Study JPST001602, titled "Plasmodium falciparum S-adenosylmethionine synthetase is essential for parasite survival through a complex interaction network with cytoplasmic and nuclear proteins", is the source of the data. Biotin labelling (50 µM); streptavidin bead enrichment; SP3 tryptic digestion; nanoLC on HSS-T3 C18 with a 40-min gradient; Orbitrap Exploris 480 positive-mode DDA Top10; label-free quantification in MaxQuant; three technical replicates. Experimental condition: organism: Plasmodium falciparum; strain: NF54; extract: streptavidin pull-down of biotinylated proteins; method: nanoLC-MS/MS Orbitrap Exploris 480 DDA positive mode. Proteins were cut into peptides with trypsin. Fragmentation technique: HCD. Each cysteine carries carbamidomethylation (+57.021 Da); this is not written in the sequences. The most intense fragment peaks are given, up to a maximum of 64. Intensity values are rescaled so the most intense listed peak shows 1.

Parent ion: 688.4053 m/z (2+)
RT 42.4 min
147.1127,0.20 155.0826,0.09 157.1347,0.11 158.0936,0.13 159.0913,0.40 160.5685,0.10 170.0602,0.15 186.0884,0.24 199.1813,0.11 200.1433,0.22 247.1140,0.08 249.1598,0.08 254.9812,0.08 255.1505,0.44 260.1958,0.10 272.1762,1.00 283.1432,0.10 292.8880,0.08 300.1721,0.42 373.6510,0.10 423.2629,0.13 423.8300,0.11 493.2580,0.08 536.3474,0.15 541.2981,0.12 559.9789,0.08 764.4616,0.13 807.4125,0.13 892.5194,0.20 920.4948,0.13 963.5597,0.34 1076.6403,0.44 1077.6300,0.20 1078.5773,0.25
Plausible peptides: {"WLLAQEVLYLK": 0.99}
PTMs: none | Chemical formula: C68H106N14O16 | Theoretical neutral mass: 1374.7911 Da | Error: +3.6 ppm | Intensity explained: 52% | Specificity: one end was not made by the enzyme
Marked peaks: 147.11 [y1] | 159.09 [immonium W] | 260.20 [y2] | 272.18 [a2] | 300.17 [b2] | 423.26 [y3] | 536.35 [y4] | 764.46 [y6] | 892.52 [y7] | 963.56 [y8] | 1076.64 [y9]